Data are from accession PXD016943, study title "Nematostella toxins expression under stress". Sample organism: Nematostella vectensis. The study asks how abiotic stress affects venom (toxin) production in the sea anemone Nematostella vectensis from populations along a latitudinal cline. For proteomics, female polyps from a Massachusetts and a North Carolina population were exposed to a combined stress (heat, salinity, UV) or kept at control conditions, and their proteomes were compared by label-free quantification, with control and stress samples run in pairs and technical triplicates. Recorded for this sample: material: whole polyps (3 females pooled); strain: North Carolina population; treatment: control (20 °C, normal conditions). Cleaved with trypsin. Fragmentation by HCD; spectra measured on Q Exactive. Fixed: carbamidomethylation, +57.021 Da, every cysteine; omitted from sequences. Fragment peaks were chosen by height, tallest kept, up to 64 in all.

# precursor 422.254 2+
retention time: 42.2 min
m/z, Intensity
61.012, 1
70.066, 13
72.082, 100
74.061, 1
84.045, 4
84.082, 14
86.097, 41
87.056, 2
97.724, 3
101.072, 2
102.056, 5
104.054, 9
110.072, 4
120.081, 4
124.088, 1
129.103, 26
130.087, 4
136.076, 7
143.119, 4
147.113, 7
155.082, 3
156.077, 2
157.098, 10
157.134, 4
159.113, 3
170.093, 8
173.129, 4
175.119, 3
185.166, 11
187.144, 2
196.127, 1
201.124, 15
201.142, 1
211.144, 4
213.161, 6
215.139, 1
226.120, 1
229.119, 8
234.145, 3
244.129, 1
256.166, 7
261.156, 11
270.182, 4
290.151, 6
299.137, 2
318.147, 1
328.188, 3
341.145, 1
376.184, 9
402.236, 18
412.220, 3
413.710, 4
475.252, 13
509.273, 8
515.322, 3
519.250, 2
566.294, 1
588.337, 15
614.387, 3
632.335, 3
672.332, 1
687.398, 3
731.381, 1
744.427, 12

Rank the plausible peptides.
#1 VGVLVDNK: 99%

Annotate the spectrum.
72.082 -> imm. V, 84.082 -> imm. K-NH3, 86.097 -> imm. L/I, 87.056 -> imm. N, 129.103 -> a(2), 130.087 -> y(1)-NH3, 147.113 -> y(1), 157.098 -> b(2), 185.166 -> int VL-CO, 213.161 -> int VL, 244.129 -> y(2)-NH3, 256.166 -> b(3), 261.156 -> y(2), 270.182 -> int GVL, 328.188 -> int LVD, 376.184 -> y(3), 475.252 -> y(4), 588.337 -> y(5), 744.427 -> y(7)

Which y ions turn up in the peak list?
y1, y2, y3, y4, y5 and y7.

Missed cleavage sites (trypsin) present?
Missed sites: 0.

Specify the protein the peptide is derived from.
Vitellogenin (NEMVEDRAFT_v1g205229, A7S177), residues 979 to 986.